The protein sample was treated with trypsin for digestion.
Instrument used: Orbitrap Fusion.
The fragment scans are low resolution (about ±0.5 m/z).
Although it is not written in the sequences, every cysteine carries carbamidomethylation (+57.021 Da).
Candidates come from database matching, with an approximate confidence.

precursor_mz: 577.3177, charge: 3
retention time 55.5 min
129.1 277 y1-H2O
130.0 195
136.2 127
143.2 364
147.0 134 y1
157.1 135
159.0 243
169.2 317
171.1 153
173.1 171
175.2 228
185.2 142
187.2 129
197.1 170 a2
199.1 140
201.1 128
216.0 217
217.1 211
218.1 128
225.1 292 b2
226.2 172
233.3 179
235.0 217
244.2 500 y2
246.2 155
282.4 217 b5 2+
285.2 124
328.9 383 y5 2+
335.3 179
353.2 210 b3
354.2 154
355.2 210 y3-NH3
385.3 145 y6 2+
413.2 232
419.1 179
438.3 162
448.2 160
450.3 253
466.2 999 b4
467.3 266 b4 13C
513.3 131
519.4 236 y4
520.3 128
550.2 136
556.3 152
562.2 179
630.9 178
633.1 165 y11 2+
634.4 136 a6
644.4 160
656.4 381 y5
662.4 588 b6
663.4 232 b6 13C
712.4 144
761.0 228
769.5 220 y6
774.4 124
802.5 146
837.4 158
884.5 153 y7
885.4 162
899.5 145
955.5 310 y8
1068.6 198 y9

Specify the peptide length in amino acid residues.
It has 15 residues.

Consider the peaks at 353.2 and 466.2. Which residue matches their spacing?
Subtraction gives 113.0, which matches the residue mass of leucine or isoleucine (L/I) (113.1).

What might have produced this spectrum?
HSQIPVIADIHFQPK, firm, 99%